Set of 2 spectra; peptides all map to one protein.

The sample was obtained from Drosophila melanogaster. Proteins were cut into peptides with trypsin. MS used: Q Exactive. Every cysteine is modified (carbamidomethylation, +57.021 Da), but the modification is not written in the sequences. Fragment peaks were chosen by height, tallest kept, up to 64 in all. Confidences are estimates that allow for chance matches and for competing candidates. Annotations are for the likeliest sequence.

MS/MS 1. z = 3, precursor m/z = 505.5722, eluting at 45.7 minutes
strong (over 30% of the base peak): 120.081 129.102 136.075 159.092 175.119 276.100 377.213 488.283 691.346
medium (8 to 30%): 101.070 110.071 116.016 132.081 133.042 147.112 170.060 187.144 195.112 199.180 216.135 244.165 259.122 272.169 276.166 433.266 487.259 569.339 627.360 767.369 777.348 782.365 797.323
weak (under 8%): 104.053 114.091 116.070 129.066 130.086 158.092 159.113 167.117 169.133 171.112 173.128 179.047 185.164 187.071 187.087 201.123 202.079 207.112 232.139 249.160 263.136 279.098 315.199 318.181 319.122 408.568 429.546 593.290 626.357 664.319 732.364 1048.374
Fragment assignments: 175.119 (y1 +R); 276.166 (y2 +T); 377.213 (y3 +T); 691.346 (y5 +WQ); 216.135 (b2 +SK); 315.199 (b3 +V); 593.290 (b5 +YD); 664.319 (b6 +A); 158.092 (y1-NH3); 487.259 (y4-H2O); 101.070 (immonium Q); 133.042 (immonium C(cam)); 136.075 (immonium Y); 159.092 (immonium W)
ID: SKVYDACWQTTR - 99%

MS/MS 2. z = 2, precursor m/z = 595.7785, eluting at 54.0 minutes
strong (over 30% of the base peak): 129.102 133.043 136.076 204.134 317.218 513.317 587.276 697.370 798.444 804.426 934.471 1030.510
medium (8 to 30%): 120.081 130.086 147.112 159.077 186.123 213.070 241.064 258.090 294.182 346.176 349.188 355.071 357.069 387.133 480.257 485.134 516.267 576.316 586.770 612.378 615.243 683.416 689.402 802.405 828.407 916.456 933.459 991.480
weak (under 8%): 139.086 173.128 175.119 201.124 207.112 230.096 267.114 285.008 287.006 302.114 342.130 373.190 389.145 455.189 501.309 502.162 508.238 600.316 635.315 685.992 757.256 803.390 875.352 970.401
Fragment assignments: 147.112 (y1 +K); 204.134 (y2 +G); 317.218 (y3 +L); 576.316 (y5 +CV); 689.402 (y6 +L); 804.426 (y7 +D); 258.090 (b2 +CP); 387.133 (b3 +E); 502.162 (b4 +D); 615.243 (b5 +L); 129.102 (y1-H2O); 130.086 (y1-NH3); 186.123 (y2-H2O); 757.256 (b6-H2O); 133.043 (a1); 230.096 (a2); 586.770 (parent-H2O++); 342.130 (internal-PED); 373.190 (internal-LCV); 389.145 (internal-DLC)
ID: CPEDLCVLGK - 99%

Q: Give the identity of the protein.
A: GH20441p (Dmel\CG4691, Q9V3K5).

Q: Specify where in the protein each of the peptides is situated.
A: SKVYDACWQTTR (66-77), CPEDLCVLGK (165-174).

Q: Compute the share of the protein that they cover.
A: covered=22; length=262 residues; coverage=8%